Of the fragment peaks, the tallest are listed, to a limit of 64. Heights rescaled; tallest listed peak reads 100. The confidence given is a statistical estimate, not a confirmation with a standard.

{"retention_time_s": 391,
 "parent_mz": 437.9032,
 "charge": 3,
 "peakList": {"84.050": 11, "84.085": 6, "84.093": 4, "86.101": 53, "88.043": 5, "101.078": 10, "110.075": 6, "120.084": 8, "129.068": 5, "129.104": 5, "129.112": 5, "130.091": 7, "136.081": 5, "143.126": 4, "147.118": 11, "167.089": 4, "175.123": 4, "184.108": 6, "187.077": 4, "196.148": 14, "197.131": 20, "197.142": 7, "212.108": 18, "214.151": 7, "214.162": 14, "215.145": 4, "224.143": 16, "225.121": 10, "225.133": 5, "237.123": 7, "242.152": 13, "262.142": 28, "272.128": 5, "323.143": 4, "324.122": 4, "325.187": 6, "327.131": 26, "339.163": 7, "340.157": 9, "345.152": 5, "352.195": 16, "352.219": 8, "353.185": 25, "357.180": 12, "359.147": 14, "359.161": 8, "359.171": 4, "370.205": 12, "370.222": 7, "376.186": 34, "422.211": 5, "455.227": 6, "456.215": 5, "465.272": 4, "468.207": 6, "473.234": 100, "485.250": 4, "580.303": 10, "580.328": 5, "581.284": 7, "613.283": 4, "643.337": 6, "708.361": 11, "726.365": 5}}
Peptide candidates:
* QIQLDAGIPNDK [secure]
Mods: none | Chemical formula: C56H94N16O20 | Error: +3.6 ppm | Bonds covered: 8 of 11 | Measured neutral mass: 1310.688 Da | Residues the ladder does not order: Q1-I2, L4-A6
Fragment matches: imm. D at 88.043; internal AG at 129.068; y1-H2O at 129.104; y1-NH3 at 130.091; y1 at 147.118; internal PN-CO at 184.108; internal PN at 212.108; a2 at 214.151; b2-H2O at 224.143; b2-NH3 at 225.121; y4^2 at 237.123; b2 at 242.152; y2 at 262.142; internal IPN at 325.187; internal PND at 327.131; b3-H2O at 352.195; b3-NH3 at 353.185; internal QLD at 357.180; y3-NH3 at 359.161; b3 at 370.205; y3 at 376.186; y4-H2O at 455.227; y4-NH3 at 456.215; b4-H2O at 465.272; y4 at 473.234; b5-H2O at 580.303; b5-NH3 at 581.284; y6 at 643.337; b7-H2O at 708.361; b7 at 726.365

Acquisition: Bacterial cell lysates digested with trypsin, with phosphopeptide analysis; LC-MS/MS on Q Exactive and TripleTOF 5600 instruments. Recorded for this sample: organism: Helicobacter pylori. Cleaved with trypsin.